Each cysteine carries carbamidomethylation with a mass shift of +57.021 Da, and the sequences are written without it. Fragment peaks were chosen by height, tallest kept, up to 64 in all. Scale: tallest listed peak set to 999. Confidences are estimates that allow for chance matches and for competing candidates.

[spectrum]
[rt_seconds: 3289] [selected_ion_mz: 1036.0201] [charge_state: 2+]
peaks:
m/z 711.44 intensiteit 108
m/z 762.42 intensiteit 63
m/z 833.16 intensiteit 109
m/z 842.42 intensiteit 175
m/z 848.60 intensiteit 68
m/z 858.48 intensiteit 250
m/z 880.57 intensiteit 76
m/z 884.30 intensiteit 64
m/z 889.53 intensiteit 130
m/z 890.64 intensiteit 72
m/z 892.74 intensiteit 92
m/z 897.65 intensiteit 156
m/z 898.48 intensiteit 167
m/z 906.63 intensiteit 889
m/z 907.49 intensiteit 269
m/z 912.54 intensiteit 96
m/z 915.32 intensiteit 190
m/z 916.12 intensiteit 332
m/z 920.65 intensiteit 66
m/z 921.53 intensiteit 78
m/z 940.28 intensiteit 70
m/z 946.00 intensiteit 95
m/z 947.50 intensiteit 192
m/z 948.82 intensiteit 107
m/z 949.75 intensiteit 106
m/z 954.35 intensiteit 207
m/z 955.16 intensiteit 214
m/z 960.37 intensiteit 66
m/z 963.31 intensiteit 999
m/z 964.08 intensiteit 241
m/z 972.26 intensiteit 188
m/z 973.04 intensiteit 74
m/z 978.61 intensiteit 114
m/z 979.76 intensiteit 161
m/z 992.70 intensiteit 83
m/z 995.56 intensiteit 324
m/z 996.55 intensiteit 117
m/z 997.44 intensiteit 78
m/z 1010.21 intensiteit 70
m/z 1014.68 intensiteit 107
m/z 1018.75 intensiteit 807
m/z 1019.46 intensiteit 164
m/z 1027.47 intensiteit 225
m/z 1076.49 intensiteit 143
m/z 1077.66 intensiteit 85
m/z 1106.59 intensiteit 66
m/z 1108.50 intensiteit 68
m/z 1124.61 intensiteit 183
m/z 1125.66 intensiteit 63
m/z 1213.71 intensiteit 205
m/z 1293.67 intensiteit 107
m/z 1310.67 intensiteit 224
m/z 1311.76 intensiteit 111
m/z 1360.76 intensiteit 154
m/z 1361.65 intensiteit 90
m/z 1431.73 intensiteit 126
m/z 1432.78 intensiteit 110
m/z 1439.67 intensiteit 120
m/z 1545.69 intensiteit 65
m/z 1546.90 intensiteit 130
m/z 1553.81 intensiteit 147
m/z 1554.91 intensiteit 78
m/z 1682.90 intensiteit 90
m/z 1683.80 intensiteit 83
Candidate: LKFENESVEHFANHEIK [50%] / LKFENESVEHFANHELK [50%]
Observed mass: 2070.026 Da
Labelled peaks, assuming the first: {"y6": 711.44, "y7": 858.48, "y8": 995.56, "y9": 1124.61, "y11": 1310.67, "y12": 1439.67, "y13": 1553.81, "y16++": 979.76, "b7": 848.60, "b8": 947.50, "b9": 1076.49, "b10": 1213.71, "b11": 1360.76, "b12": 1431.73, "b13": 1545.69, "b16++": 963.31, "y9-H2O": 1106.59, "y11-NH3": 1293.67, "b15++ or y15-H2O++": 906.63, "y14 or b14": 1682.90, "y8 iso1": 996.55, "b9 iso1": 1077.66, "y9 iso1": 1125.66, "y11 iso1": 1311.76, "b11 iso1": 1361.65, "b12 iso1": 1432.78, "y13 iso1": 1554.91}

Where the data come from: Organism(s): Staphylococcus aureus subsp. aureus str. Newman. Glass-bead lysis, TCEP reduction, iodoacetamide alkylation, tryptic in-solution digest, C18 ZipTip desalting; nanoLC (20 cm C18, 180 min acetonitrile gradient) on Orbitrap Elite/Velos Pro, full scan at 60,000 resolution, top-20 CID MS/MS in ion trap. Digest: trypsin. The spectra were recorded with CID fragmentation. Expect fragment mass errors of up to 0.5 m/z.